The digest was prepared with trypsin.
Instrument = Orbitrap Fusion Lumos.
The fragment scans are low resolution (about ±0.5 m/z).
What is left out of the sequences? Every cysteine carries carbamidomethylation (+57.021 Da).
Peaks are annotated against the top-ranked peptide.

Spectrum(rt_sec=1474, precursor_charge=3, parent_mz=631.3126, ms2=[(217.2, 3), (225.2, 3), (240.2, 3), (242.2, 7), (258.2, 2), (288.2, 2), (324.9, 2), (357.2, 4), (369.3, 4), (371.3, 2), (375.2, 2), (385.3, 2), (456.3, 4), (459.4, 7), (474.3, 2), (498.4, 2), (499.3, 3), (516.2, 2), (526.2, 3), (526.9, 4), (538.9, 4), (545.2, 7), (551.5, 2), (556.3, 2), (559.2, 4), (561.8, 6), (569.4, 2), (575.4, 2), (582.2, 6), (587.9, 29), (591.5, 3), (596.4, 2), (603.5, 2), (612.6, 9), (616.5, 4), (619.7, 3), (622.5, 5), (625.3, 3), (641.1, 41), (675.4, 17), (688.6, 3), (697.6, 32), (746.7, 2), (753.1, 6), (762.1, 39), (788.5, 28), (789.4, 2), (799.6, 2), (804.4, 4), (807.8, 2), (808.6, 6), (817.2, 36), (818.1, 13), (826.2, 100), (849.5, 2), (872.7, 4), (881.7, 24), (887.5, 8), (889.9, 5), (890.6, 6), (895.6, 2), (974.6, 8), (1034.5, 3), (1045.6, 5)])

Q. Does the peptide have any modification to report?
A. None to report.

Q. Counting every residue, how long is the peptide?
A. 17 residues in total.

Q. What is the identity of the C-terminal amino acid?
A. Arginine, written R.

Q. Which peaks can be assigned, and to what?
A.
459.4 → y4
641.1 → y12^2
697.6 → y13^2 +L
762.1 → y14^2 +E
826.2 → y15^2 +Q
242.2 → b2 +IQ
499.3 → b4 +QE
817.2 → y15-H2O^2
587.9 → y16-H2O^3
225.2 → b2-NH3
612.6 → y11^2 or b5

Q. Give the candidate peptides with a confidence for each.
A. IQQELGTAGQYEDGRAR (99%)

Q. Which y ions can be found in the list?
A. y4, y12, y13, y14 and y15.

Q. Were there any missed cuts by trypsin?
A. n = 1; after R15.